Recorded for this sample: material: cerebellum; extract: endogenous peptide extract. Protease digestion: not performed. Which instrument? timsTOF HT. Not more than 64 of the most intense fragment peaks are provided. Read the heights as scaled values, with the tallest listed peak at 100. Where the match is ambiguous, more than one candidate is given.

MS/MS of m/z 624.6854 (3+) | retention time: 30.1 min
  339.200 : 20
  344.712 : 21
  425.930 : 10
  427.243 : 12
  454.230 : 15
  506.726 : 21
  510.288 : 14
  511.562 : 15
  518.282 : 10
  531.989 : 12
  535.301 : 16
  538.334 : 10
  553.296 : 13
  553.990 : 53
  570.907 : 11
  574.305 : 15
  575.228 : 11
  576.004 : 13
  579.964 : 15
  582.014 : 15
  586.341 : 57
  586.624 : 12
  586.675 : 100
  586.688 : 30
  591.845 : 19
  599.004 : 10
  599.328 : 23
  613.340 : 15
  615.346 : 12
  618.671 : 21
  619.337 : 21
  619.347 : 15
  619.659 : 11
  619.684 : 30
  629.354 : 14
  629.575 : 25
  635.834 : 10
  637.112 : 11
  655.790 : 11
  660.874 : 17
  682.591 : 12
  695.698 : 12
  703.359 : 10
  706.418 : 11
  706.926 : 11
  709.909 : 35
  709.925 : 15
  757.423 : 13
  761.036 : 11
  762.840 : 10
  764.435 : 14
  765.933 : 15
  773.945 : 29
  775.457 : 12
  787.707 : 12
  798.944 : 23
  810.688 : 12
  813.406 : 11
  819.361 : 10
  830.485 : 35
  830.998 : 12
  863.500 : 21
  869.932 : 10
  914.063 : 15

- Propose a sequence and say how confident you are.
  DPLQVHLPLRQIGEKE, confident, 99%

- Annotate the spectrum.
  703.359 is y(6) | 535.301 is y(9)²⁺ | 591.845 is y(10)²⁺ | 709.909 is y(12)²⁺ | 773.945 is y(13)²⁺ | 830.485 is y(14)²⁺ | 553.990 is y(14)³⁺ | 586.341 is y(15)³⁺ | 454.230 is b(4) | 553.296 is b(5) | 798.944 is b(14)²⁺ | 618.671 is precursor-H2O³⁺ | 586.675 is y(15)³⁺+i